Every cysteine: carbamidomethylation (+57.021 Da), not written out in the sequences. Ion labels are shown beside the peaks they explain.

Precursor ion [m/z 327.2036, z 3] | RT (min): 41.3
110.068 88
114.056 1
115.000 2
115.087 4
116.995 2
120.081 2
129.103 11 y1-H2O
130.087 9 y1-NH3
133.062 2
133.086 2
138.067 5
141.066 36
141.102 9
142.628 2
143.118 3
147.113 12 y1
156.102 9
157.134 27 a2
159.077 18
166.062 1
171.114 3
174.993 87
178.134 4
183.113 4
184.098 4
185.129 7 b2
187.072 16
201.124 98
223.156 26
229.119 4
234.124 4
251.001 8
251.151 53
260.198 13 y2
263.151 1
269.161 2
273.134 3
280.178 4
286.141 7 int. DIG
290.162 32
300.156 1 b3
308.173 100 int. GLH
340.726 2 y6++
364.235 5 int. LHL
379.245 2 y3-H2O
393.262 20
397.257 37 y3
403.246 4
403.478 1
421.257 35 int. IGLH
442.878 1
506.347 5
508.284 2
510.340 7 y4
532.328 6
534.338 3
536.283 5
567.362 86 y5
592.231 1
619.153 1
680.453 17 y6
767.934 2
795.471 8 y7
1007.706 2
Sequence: LADIGLHLK (high)
Mods: none; Calculated monoisotopic mass: 978.5862 Da; Backbone bonds with an ion: 7 of 8; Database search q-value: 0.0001; Neutral mass: 978.589 Da

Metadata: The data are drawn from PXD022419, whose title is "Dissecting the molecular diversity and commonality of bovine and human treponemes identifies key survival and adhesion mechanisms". Sample details: material: cell pellet. The peptides result from digestion with trypsin. The data come from Q Exactive.